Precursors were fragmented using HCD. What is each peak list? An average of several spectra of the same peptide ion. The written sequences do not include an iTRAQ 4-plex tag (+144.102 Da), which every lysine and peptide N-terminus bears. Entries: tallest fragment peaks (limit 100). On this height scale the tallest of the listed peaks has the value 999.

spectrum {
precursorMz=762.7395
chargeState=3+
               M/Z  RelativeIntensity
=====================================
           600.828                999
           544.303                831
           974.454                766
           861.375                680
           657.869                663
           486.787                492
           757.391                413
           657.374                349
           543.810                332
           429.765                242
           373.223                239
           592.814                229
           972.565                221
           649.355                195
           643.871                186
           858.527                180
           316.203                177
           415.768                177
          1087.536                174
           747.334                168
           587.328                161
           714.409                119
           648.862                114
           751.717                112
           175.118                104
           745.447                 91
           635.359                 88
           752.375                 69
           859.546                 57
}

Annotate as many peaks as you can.
b8++ 600.828
b6++ 486.787
b9++ 657.374
b7++ 543.810
b5++ 429.765
b4++ 373.223
b6 972.565
b5 858.527
b3++ 316.203
b9-NH3++ 648.862
y1 175.118
b4 745.447

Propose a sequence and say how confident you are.
VKDNINNNIINDENNVR, probability 99%

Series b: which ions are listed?
b3, b4, b5, b6, b7, b8 and b9.